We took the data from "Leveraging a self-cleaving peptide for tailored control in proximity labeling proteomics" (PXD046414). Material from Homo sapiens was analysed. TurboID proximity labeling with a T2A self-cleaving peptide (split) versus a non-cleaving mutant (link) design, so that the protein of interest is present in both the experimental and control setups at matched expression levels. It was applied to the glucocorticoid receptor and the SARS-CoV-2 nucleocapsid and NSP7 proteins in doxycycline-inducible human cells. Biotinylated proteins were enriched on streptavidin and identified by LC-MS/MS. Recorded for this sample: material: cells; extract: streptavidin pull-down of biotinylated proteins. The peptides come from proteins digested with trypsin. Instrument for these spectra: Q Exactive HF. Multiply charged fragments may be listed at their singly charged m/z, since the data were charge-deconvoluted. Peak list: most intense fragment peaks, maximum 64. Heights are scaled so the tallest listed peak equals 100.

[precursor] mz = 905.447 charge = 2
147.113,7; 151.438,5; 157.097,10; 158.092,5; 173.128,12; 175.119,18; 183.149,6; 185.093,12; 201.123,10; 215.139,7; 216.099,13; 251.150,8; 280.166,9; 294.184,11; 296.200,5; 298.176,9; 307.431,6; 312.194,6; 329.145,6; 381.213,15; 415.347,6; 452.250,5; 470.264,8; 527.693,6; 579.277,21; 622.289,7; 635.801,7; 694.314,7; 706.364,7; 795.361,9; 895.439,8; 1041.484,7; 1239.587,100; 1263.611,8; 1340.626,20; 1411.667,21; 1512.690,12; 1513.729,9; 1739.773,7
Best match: SPLTATPTFVTDSESTR (high)
Chemical formula: C77H124N20O30
Calculated mass: 1808.8792 Da
Share of listed intensity explained: 72%
Backbone bonds with an ion: 9 of 16
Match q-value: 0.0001
Source protein: Nuclear receptor subfamily 2 group C member 1 (NR2C1, P13056)
Species: Homo sapiens
Observed mass: 1808.879 Da
Residues the ladder does not order: S1-P2, P7-T8, F9-V10, T11-D12, S13-T16
What each peak is: {"a2": 157.097, "y1-17": 158.092, "int VT-28": 173.128, "y1": 175.119, "b2": 185.093, "int VT": 201.123, "int LT": 215.139, "b3-18": 280.166, "int PLT-18": 294.184, "b3": 298.176, "int PLT": 312.194, "b4-18": 381.213, "b5-18": 452.250, "b5": 470.264, "y5": 579.277, "y7": 795.361, "y9": 1041.484, "y11": 1239.587, "y12": 1340.626, "y13": 1411.667, "y14": 1512.690}